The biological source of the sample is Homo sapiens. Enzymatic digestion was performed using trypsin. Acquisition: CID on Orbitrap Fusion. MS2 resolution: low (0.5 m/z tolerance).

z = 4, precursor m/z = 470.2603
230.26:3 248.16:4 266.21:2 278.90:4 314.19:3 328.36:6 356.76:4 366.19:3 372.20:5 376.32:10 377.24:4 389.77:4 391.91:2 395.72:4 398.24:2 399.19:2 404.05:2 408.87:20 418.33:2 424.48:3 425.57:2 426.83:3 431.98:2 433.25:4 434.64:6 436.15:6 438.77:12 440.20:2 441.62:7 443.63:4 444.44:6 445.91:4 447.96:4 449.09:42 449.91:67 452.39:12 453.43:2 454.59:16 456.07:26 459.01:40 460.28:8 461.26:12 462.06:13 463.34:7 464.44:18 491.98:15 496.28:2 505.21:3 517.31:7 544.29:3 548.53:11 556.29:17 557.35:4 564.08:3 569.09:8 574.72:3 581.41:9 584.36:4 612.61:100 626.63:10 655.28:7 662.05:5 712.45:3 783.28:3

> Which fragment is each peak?
y11^3 408.87, b7^2 449.09, b2 459.01, y8^2 491.98, y9^2 548.53, b3 556.29, b3+i 557.35, y11^2 612.61, b4 655.28, b5 712.45

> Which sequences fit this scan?
* (tmt)-NDPVGAIHNAESLRR, secure, 99%

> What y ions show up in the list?
y8, y9 and y11.

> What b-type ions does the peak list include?
b2, b3, b4, b5 and b7.

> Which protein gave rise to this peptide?
Mitochondrial chaperone BCS1 (BCS1L, Q9Y276), residues 405 to 419.